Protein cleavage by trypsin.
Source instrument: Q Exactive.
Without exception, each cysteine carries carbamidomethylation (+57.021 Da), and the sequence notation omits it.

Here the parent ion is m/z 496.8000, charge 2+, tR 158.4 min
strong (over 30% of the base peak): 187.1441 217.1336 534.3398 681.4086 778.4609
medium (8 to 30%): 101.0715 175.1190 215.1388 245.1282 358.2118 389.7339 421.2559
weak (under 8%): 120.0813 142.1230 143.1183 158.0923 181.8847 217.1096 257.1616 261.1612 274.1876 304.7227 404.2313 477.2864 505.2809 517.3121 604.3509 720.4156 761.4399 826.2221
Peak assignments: 175.1190 y1 +R; 274.1876 y2 +V; 421.2559 y3 +F; 534.3398 y4 +L; 681.4086 y5 +F; 778.4609 y6 +P; 389.7339 y6^2; 215.1388 b2 +TI; 158.0923 y1-17; 257.1616 y2-17; 404.2313 y3-17; 517.3121 y4-17; 761.4399 y6-17; 187.1441 a2; 217.1336 internal PF-28; 245.1282 internal PF; 261.1612 internal FL; 358.2118 internal IPF; 505.2809 internal PFLF; 604.3509 internal PFLFV; 120.0813 Imm-F
ID: TIPFLFVR (very high)
Mods: none
Chemical formula: C50H77N11O10
Precursor mass error: -0.0 ppm
Bond coverage: 6 of 7
Measured neutral mass: 991.585 Da
Residues whose order the peaks leave open: T1-I2